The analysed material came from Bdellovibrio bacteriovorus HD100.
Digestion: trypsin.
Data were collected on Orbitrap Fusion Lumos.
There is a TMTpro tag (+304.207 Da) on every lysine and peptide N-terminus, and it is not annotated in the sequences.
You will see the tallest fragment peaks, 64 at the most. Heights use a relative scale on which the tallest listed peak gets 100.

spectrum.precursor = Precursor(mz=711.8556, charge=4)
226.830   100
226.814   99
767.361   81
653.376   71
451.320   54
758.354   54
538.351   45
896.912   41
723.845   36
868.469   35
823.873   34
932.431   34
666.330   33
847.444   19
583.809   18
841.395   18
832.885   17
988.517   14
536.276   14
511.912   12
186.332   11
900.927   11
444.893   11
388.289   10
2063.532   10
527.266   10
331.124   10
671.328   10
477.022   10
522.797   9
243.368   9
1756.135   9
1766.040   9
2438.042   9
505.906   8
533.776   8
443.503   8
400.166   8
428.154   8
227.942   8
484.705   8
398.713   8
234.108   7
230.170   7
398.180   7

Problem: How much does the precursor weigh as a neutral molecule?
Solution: Neutral mass: 2843.393 Da; formula: (m/z − 1.00728) × 4.

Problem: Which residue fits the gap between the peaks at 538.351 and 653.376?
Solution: Gap: 115.025 | Match: aspartate (D) | Residue mass: 115.027

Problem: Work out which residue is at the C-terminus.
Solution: The residue is lysine (K).

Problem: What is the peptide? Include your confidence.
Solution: {"GDQEIHSLM(+15.99)DSMQAISQDSK": "99%"}

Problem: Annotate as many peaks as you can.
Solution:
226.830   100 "unassigned"
226.814   99 "unassigned"
767.361   81 "b11²⁺"
653.376   71 "y3"
451.320   54 "y1"
758.354   54 "b11-H2O²⁺"
538.351   45 "y2"
896.912   41 "b13²⁺"
723.845   36 "b10²⁺"
868.469   35 "y5"
823.873   34 "b12-H2O²⁺"
932.431   34 "b14²⁺"
666.330   33 "b9²⁺"
847.444   19 "b5"
583.809   18 "b8-H2O²⁺"
841.395   18 "unassigned"
832.885   17 "b12²⁺"
988.517   14 "unassigned"
536.276   14 "b7²⁺"
511.912   12 "unassigned"
186.332   11 "unassigned"
900.927   11 "unassigned"
444.893   11 "unassigned"
388.289   10 "unassigned"
2063.532   10 "unassigned"
527.266   10 "b7-H2O²⁺"
331.124   10 "internal SQD"
671.328   10 "unassigned"
477.022   10 "unassigned"
522.797   9 "unassigned"
243.368   9 "unassigned"
1756.135   9 "unassigned"
1766.040   9 "unassigned"
2438.042   9 "unassigned"
505.906   8 "unassigned"
533.776   8 "unassigned"
443.503   8 "unassigned"
400.166   8 "unassigned"
428.154   8 "unassigned"
227.942   8 "unassigned"
484.705   8 "unassigned"
398.713   8 "unassigned"
234.108   7 "unassigned"
230.170   7 "unassigned"
398.180   7 "unassigned"

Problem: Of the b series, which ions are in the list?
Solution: b5, b7, b9, b10, b11, b12, b13 and b14.

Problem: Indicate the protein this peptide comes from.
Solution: Putative methyl accepting chemotaxis protein (Bd1340, Q6MNB9), residues 293 to 312.